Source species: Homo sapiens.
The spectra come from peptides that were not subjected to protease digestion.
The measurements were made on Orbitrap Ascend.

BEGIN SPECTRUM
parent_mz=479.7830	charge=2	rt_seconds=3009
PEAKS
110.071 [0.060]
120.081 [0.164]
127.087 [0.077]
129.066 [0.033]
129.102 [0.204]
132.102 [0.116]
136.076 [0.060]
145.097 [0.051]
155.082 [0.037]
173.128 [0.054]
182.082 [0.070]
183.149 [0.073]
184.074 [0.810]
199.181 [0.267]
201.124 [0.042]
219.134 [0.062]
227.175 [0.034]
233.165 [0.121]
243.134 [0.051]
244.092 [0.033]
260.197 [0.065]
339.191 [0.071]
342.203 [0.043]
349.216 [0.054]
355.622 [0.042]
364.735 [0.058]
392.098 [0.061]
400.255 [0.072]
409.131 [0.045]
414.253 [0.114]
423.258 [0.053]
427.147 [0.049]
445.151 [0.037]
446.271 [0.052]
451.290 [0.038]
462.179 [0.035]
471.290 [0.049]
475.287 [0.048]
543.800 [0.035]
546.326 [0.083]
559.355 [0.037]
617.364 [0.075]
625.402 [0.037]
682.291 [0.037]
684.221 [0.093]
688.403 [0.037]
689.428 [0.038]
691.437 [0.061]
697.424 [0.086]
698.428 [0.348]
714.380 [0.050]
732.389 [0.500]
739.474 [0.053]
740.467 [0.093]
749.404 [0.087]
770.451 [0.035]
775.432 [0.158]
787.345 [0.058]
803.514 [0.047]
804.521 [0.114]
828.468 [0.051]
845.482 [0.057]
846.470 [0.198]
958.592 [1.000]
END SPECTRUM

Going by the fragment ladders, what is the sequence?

The precursor m/z of 479.7830 at charge 2+ translates to a neutral mass of 957.551 Da.

y ions read from the C-terminal end; the starting point is water plus a proton (19.018):
y1 132.102: +113.084 = L/I
y2 260.197: +128.095 = K
y4 475.287: +215.090 = possibly N + T, or Q + S (order not shown)
y5 546.326: +71.039 = A
y6 617.364: +71.038 = A
y7 732.389: +115.025 = D
y8 845.482: +113.093 = L/I
The last y ion falls 113.08 short of MH+, which corresponds to L/I

b ladder, read from the N-terminal end, beginning with a proton (1.007):
b2 227.175: +226.168 = maybe L/I + L/I
b3 342.203: +115.028 = D

Reading, N- to C-terminus: LLDAA<215.090>KL (unresolved stretches are given as masses). L is written for L/I.

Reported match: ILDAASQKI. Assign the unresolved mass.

The gap of 215.090 is SQ, calculated 215.091.
Calculated mass 957.549 Da; observed 957.551 Da.

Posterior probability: 98%
Fragment ions: 132.10 y1; 199.18 a2; 227.18 b2; 260.20 y2; 342.20 b3; 475.29 y4; 546.33 y5; 617.36 y6; 714.38 y7-H2O; 732.39 y7; 845.48 y8